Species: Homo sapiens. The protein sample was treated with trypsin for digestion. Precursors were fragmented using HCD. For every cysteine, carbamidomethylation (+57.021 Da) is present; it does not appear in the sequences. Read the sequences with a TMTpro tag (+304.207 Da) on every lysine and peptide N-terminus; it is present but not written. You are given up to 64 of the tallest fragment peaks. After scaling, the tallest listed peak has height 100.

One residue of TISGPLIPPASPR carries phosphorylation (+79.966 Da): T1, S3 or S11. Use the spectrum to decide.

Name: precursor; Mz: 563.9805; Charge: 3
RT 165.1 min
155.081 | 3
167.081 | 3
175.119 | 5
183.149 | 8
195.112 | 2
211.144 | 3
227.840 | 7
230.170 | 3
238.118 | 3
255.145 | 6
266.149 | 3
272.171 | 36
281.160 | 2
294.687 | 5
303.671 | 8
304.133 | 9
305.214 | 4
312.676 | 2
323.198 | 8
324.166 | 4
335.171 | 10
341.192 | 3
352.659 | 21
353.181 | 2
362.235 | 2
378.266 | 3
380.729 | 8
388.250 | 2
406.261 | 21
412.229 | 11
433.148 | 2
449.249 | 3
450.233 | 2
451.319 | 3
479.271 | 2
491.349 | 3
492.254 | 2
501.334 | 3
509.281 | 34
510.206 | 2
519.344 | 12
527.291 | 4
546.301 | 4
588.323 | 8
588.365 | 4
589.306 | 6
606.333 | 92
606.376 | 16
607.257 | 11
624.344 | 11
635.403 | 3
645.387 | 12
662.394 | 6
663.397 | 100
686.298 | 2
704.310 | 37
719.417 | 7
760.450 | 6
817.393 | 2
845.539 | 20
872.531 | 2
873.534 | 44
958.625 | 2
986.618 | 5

The ions b4 at 663.397, y6 at 704.310 and b6 at 873.534 fit S11 and not S3. For b4 at 663.397, y6 at 704.310 and b6 at 873.534, S11 gives a match and placement on T1 gives none. Assigned site S11: TISGPLIPPAS[Phospho]PR.

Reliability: almost certain, 99%
Fragment ions: 155.081 -> int GP, 175.119 -> y1, 183.149 -> int PL-CO, 195.112 -> int PP, 211.144 -> int PL, 255.145 -> y2-NH3, 266.149 -> int PPA, 272.171 -> y2, 303.671 -> y6-H3PO4++, 304.133 -> y5++, 305.214 -> tag ion, 341.192 -> y3-H3PO4, 352.659 -> y6++, 378.266 -> a1, 406.261 -> b1, 412.229 -> y4-H3PO4, 433.148 -> int PPAS[Phospho], 491.349 -> a2, 501.334 -> b2-H2O, 509.281 -> y5-H3PO4, 510.206 -> y4, 519.344 -> b2, 588.365 -> b3-H2O, 606.333 -> y6-H3PO4, 606.376 -> b3, 607.257 -> y5, 635.403 -> a4, 645.387 -> b4-H2O, 663.397 -> b4, 686.298 -> y6-H2O, 704.310 -> y6, 719.417 -> y7-H3PO4, 760.450 -> b5, 817.393 -> y7, 845.539 -> a6, 873.534 -> b6, 958.625 -> a7, 986.618 -> b7